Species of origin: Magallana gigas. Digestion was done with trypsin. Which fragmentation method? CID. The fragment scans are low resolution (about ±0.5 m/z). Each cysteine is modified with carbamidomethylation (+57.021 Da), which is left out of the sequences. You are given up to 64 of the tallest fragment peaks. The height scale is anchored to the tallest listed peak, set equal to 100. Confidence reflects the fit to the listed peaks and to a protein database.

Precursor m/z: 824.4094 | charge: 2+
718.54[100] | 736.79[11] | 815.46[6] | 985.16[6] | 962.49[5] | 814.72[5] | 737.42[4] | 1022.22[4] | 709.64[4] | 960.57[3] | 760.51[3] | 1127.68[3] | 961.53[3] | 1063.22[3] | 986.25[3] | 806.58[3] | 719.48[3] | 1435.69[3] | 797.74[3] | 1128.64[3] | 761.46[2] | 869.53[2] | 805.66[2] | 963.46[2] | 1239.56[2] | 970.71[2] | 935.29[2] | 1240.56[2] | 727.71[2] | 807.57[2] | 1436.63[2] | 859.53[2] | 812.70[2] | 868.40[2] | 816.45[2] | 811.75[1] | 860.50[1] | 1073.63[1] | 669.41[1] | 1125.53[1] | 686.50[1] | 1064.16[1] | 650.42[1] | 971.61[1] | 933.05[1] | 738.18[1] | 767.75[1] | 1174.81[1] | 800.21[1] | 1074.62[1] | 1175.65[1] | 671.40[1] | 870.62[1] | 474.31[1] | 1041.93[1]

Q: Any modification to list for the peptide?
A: No, none to report.

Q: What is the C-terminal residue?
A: It is arginine (R).

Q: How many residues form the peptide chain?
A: Residues: 14.

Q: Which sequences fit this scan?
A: LVPVNYFGSGYFER
Posterior probability: 0.99

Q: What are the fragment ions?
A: 718.54 -> y12 2+, 960.57 -> b9-NH3, 962.49 -> y8, 963.46 -> y8 iso1, 1239.56 -> y10, 1240.56 -> y10 iso1, 1435.69 -> y12, 1436.63 -> y12 iso1